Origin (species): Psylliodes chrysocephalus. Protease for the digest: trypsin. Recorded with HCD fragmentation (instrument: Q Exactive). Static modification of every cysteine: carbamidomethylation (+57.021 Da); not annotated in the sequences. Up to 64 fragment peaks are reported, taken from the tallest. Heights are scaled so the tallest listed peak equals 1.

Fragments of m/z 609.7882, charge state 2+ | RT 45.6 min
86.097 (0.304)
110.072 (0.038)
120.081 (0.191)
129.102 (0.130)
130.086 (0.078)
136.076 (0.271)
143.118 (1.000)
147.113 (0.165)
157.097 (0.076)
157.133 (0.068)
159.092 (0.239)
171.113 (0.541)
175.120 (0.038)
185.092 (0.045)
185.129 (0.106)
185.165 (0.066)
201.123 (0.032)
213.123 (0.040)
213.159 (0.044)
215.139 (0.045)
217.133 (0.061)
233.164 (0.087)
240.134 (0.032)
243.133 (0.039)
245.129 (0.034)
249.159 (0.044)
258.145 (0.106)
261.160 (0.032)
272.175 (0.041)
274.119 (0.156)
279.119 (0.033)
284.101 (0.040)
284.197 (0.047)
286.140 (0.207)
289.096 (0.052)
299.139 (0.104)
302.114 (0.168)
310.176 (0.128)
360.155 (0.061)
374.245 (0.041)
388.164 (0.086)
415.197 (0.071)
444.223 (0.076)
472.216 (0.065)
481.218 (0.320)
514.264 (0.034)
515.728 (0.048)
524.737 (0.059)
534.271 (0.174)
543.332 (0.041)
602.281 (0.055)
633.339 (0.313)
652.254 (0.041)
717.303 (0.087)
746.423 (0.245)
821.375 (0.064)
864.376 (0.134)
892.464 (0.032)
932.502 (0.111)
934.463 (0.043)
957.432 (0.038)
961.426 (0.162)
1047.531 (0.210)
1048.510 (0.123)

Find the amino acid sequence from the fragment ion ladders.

With m/z 609.7882 and charge 2+, the precursor has a neutral mass of 1217.562 Da.

y series, read from the C-terminus, beginning at water plus a proton (19.018):
y1 147.113: +128.095 = K
y2 310.176: +163.063 = Y
y4 602.281: +292.105 = possibly E + Y
y5 717.303: +115.022 = D
y6 864.376: +147.073 = F
y7 961.426: +97.050 = P
Going from the last y ion to the whole peptide (MH+): 257.14 = possibly E + K, or R + T

Start at 1.007 (a proton) and follow the b series from the N-terminus:
b2 171.113: +170.106 = possibly A + V, or G + L/I
b3 258.145: +87.032 = S

That gives {170.106}SPFD{292.105}YK; these steps do not settle the rest.

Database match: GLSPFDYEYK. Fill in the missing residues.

170.106: GL, 170.106 by calculation
292.105: YE, 292.106 by calculation
Peptide mass: 1217.560 Da (calculated).

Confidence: 0.99
Ion assignments:
y(1): 147.113
y(2): 310.176
y(4): 602.281
y(5): 717.303
y(6): 864.376
y(7): 961.426
y(7)(2+): 481.218
y(8)(2+): 524.737
b(2): 171.113
b(3): 258.145
y(1)-H2O: 129.102
y(1)-NH3: 130.086
y(7)-H2O(2+): 472.216
y(8)-H2O(2+): 515.728
b(3)-H2O: 240.134
a(2): 143.118
int SP-CO: 157.097
int SP: 185.092
int LS: 201.123
int PF-CO: 217.133
int PF: 245.129
int PFD: 360.155
immonium L/I: 86.097
immonium F: 120.081
immonium Y: 136.076